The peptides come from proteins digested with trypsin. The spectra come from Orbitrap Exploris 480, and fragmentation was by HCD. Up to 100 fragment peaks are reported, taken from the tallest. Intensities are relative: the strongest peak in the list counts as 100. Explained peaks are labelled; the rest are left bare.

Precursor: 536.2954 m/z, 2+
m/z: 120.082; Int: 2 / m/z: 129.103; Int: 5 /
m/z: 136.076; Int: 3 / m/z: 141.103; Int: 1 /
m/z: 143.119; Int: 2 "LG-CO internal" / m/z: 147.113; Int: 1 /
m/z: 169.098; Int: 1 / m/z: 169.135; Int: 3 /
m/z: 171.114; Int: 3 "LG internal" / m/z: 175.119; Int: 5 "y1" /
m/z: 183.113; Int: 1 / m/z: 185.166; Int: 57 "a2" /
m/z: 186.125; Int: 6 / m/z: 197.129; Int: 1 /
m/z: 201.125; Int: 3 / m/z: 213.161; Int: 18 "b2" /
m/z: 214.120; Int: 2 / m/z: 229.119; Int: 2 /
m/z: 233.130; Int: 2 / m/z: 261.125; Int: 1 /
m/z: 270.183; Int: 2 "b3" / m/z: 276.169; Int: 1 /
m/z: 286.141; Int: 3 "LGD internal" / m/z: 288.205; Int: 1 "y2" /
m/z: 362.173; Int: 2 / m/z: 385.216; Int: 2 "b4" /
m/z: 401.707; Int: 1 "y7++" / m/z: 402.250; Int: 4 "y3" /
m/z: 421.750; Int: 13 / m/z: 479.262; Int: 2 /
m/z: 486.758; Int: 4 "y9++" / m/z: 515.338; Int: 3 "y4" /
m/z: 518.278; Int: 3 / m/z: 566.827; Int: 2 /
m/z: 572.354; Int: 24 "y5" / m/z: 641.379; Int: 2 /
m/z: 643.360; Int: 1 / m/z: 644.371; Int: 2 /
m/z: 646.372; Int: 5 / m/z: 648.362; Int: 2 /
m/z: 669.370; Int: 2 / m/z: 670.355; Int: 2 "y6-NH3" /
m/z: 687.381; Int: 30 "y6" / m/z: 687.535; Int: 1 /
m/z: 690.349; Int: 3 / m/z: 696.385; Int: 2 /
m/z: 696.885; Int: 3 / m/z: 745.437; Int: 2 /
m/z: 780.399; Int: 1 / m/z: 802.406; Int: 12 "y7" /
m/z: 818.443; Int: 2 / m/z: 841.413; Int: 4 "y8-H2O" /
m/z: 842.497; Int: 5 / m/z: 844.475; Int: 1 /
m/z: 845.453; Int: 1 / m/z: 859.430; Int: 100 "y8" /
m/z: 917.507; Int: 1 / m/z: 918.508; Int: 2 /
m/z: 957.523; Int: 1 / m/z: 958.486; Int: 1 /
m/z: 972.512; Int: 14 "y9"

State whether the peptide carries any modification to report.
Yes, deamidation on N5.

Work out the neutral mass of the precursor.
1070.576 Da, which is the difference m/z − 1.00728 multiplied by 2.

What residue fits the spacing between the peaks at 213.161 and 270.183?
The distance between the peaks is 57.022, which fits the residue mass of glycine (G), 57.021.

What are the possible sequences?
VLGDN[Deamidated]GINIR
Certainty: 99%
Alternatives: none in contention

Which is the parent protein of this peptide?
ACT domain-containing protein (GFC01_01510, A0A6N7INR4, Desulfofundulus thermobenzoicus), residues 23 to 32 (other genes whose proteins hold it: 1).